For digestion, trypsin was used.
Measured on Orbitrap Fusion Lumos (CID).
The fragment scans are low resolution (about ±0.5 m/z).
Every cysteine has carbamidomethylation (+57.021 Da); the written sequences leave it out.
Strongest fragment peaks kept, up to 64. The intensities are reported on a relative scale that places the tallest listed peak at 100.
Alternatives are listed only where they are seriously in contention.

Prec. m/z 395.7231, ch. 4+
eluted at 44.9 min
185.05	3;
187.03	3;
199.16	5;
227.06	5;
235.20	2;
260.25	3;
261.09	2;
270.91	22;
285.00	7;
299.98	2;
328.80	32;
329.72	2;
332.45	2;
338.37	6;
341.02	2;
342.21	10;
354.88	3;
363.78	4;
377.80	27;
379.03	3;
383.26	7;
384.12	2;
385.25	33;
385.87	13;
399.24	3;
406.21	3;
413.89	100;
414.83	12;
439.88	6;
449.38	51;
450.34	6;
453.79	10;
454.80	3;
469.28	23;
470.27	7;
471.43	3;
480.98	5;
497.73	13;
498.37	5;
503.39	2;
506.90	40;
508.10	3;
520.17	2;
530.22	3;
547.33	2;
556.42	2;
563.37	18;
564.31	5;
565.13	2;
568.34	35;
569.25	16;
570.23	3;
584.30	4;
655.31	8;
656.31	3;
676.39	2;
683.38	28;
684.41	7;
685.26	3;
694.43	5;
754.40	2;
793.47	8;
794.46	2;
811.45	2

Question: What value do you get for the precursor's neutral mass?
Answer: 1578.863 Da; that is (m/z − 1.00728) times 4.

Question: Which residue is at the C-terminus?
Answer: Arginine, R.

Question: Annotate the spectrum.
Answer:
- y5^2, 328.80
- y6^2 +L, 385.25
- y7^2 +G, 413.89
- y8^2 +A, 449.38
- y9^2 +D, 506.90
- b4, 469.28
- b5 +V, 568.34
- b6 +D, 683.38
- b6^2, 342.21
- b7 +A, 754.40
- b7^2, 377.80
- b8 +G, 811.45
- b8^2, 406.21
- y9-H2O^2, 497.73
- b9-H2O^2, 453.79
- a6, 655.31
- b4 iso1, 470.27
- b5 iso1, 569.25
- b6 iso1, 684.41

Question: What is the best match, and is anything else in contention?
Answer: FHLAVDAGLDPIRR
P(correct): 99%

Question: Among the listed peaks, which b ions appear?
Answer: b4, b5, b6, b7 and b8.

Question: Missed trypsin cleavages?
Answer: Yes, 1: after R13.

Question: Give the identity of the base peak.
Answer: m/z 413.89 = y7^2; the last 7 residues (GLDPIRR), charge 2+.